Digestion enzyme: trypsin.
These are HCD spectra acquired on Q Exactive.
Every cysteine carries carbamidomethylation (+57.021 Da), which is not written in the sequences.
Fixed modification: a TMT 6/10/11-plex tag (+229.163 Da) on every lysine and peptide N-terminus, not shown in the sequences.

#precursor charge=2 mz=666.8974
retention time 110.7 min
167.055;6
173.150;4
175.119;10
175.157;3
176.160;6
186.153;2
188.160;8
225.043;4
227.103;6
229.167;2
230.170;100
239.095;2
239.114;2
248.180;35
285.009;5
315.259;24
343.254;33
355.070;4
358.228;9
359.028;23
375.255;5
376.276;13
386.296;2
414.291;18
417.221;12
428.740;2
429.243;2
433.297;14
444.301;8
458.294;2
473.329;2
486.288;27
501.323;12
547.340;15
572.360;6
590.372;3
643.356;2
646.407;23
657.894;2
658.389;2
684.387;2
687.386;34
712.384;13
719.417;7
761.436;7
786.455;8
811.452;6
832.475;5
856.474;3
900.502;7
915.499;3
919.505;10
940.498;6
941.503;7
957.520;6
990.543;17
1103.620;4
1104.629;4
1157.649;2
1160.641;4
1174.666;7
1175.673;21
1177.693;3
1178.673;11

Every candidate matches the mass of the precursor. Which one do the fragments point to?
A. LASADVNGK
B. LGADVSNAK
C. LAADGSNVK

Option A.

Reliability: 99%
Ions assigned: 230.170 cleaved tag, 315.259 a1, 343.254 b1, 376.276 y1, 386.296 a2, 414.291 b2, 433.297 y2, 473.329 a3, 501.323 b3, 547.340 y3, 572.360 b4, 646.407 y4, 657.894 precursor-18(2+), 658.389 precursor-17(2+), 687.386 b5, 761.436 y5, 786.455 b6, 832.475 y6, 900.502 b7, 919.505 y7, 940.498 b8-17, 957.520 b8, 990.543 y8